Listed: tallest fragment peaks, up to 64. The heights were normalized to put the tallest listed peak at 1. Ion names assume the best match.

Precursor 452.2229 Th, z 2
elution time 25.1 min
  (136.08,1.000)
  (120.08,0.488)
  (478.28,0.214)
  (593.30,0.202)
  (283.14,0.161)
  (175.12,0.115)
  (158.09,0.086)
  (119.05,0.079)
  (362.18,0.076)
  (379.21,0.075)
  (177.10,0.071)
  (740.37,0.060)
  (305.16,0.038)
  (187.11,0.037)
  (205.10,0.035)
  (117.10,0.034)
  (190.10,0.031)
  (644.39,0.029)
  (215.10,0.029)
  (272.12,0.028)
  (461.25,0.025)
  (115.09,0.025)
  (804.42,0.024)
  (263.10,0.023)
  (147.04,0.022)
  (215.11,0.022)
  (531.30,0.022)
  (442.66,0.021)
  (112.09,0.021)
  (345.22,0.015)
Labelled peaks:
mz,ion
175.12,y1 +R
379.21,y3 +GF
478.28,y4 +V
593.30,y5 +D
740.37,y6 +F
158.09,y1-NH3
305.16,y2-NH3
362.18,y3-NH3
461.25,y4-NH3
283.14,a2
177.10,internal-GF-CO
187.11,internal-DV-CO
205.10,internal-GF
215.10,internal-DV
263.10,internal-FD
272.12,internal-DVG
112.09,imm R-NH3
120.08,imm F
136.08,imm Y
Best candidate: YFDVGFR, probability 0.99
PTMs: none
Calculated mass: 902.4287 Da
Precursor mass error: +2.9 ppm
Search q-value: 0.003
Termini: one end was not made by the enzyme

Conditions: Digestion was done with trypsin. Instrument used: Q Exactive.